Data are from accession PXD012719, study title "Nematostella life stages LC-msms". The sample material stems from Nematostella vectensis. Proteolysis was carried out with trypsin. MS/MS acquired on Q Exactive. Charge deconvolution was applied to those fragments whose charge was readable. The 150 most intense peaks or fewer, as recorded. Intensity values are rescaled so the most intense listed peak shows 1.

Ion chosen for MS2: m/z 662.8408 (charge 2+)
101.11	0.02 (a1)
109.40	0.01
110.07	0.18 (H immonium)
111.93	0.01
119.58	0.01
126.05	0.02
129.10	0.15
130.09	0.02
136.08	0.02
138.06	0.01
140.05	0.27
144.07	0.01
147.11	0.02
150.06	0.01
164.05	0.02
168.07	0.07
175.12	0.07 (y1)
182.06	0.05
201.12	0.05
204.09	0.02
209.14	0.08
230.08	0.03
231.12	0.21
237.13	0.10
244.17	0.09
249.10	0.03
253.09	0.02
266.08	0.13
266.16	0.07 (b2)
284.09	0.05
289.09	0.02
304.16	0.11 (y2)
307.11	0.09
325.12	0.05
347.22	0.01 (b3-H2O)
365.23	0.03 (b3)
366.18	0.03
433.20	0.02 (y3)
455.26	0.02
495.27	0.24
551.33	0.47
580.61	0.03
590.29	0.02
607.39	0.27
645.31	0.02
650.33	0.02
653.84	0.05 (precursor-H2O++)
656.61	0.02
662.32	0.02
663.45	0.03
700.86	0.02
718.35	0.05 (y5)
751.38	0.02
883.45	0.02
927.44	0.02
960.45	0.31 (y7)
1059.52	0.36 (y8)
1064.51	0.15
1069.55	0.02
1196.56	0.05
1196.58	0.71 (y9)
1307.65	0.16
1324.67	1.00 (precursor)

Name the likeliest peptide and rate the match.
KHVNQWVEER
Chance of being right: 99%

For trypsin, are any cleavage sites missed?
Count: 1. Location: after K1.